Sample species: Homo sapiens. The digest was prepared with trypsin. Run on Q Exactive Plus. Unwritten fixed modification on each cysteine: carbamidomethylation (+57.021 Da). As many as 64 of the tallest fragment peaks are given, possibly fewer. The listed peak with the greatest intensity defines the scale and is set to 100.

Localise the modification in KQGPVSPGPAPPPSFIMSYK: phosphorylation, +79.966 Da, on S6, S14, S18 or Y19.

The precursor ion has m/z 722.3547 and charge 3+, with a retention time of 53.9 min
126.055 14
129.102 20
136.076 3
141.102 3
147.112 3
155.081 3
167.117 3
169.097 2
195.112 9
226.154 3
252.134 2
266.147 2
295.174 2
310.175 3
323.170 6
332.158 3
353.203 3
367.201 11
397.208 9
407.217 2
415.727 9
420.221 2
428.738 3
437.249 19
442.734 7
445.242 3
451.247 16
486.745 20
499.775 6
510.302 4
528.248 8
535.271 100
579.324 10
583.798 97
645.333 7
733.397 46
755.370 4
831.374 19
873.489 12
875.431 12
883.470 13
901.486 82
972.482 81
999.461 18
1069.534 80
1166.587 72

Site = S6; peptide = KQGPVS(ph)PGPAPPPSFIMSYK. y9++ at 535.271, y10++ at 583.798 and y8 at 972.482 will fit S6 but will not fit S14. The assignment to S6 agrees with y9++ at 535.271, y10++ at 583.798 and y8 at 972.482, while the assignment to S18 does not. The fragment evidence, y9++ at 535.271, y10++ at 583.798 and y8 at 972.482, agrees with S6 but not with Y19.

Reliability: confident, 99%
Peaks accounted for: 147.112 -> y1, 310.175 -> y2, 397.208 -> y3, 528.248 -> y4, 875.431 -> y7, 972.482 -> y8, 486.745 -> y8++, 1069.534 -> y9, 535.271 -> y9++, 1166.587 -> y10, 583.798 -> y10++, 510.302 -> b5, 831.374 -> b8, 999.461 -> b10, 129.102 -> y1-H2O, 579.324 -> b6-H3PO4, 733.397 -> b8-H3PO4, 367.201 -> b8-H3PO4++, 415.727 -> b9-H3PO4++, 901.486 -> b10-H3PO4, 451.247 -> b10-H3PO4++, 499.775 -> b11-H3PO4++, 141.102 -> int. PA-CO, 155.081 -> int. GP, 167.117 -> int. PP-CO, 169.097 -> int. PA, 195.112 -> int. PP, 252.134 -> int. PGP, 266.147 -> int. PAP, 323.170 -> int. PGPA, 332.158 -> int. PSF, 420.221 -> int. PGPAP, 445.242 -> int. PSFI, 136.076 -> imm. Y